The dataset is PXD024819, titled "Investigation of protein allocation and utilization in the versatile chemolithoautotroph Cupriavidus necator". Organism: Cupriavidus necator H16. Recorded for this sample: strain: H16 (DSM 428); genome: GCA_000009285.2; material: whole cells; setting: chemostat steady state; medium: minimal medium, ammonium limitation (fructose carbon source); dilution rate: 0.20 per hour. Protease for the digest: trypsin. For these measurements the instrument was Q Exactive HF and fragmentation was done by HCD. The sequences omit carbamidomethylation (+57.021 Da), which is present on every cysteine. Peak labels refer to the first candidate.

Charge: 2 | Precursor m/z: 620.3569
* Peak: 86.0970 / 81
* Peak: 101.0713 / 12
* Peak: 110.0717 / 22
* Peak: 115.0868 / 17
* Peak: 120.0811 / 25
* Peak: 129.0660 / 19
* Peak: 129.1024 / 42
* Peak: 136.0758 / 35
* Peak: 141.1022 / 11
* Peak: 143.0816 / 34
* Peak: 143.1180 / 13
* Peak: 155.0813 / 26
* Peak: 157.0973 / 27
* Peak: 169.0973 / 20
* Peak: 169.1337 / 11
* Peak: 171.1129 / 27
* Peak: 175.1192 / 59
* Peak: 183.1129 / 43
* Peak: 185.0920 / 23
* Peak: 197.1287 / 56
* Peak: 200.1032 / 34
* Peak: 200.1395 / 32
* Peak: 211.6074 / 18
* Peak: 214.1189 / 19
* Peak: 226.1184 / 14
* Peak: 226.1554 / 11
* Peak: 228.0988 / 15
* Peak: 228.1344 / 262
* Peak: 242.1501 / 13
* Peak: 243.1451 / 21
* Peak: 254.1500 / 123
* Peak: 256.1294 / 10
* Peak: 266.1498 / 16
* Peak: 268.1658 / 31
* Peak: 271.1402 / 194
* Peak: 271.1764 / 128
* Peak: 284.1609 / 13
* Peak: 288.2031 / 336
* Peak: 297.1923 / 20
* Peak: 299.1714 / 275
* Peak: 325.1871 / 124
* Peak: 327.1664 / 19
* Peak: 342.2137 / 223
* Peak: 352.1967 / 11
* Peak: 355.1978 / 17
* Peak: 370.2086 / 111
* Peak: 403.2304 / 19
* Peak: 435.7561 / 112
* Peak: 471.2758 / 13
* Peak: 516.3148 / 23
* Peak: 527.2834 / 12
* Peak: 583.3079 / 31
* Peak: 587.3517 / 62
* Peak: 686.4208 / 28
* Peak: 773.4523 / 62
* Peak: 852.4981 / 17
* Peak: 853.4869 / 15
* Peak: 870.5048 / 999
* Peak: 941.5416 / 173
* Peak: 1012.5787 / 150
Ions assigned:
  175.1192 y1 +R
  288.2031 y2 +I
  403.2304 y3 +D
  516.3148 y4 +L
  587.3517 y5 +A
  686.4208 y6 +V
  773.4523 y7 +S
  870.5048 y8 +P
  435.7561 y8²⁺
  941.5416 y9 +A
  471.2758 y9²⁺
  1012.5787 y10 +A
  129.0660 b2 +AG
  228.1344 b3 +V
  299.1714 b4 +A
  370.2086 b5 +A
  271.1764 y2-NH3
  852.4981 y8-H2O
  352.1967 b5-H2O
  101.0713 a2
  200.1395 a3
  342.2137 a5
  115.0868 internal AA-CO
  129.1024 internal GV-CO
  141.1022 internal AP-CO
  143.0816 internal AA
  143.1180 internal VA-CO
  157.0973 internal GV
  169.0973 internal AP
  171.1129 internal VA
  185.0920 internal PS
  242.1501 internal VAA
  256.1294 internal APS
  266.1498 internal PSV-H2O
  284.1609 internal PSV
  327.1664 internal AAPS
  355.1978 internal APSV
  583.3079 internal PSVALD
  86.0970 imm L/I
Possible sequences: {"AGVAAPSVALDIR": 0.50, "AGVAAPSVAIDIR": 0.50}
Measured neutral mass: 1238.699 Da